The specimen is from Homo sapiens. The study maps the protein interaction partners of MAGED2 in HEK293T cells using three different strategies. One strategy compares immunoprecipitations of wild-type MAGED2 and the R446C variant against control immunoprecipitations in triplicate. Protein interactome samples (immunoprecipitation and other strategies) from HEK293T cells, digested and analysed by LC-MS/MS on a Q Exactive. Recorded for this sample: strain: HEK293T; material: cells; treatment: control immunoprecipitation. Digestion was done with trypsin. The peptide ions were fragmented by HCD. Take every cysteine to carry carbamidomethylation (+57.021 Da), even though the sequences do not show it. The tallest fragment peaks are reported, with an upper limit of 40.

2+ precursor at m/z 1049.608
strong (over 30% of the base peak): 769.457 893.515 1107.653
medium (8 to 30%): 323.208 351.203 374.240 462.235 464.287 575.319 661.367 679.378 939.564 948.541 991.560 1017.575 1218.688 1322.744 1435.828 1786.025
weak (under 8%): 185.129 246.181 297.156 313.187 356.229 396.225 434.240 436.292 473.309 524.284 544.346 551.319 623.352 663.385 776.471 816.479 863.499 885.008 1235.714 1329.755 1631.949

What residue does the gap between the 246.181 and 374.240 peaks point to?
A gap of 128.059 fits glutamine (Q), residue mass 128.059.

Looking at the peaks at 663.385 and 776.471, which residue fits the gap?
Subtraction gives 113.086, which matches the residue mass of leucine or isoleucine (L/I) (113.084).

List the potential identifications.
LAQPGPVLSQPAGIPQAVQVK, 0.99

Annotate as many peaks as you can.
b2 185.129; y2 246.181; internal AQP 297.156; b3 313.187; internal PGPV 351.203; y3-H2O 356.229; y3 374.240; internal GIPQ 396.225; internal PGPVL 464.287; y4 473.309; internal PQAVQ 524.284; y5 544.346; internal PGPVLS 551.319; internal PQAVQV 623.352; b7 663.385; y7 769.457; b8 776.471; y16(2+) 816.479; b9 863.499; y18-NH3(2+) 885.008; y18(2+) 893.515; y9 939.564; y19-H2O(2+) 948.541; b10 991.560; y11 1107.653; y12-NH3 1218.688; y12 1235.714; y13 1322.744; b14 1329.755; y14 1435.828; y16 1631.949; y18 1786.025

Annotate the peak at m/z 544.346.
The annotation at m/z 544.346 is y5, which stands for the last 5 residues (AVQVK), charge 1+.

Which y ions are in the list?
y2, y3, y4, y5, y7, y9, y11, y12, y13, y14, y16 and y18.

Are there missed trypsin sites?
No site was missed.

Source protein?
Transcription initiation factor TFIID subunit 4B (TAF4B, Q92750), residues 508 to 528.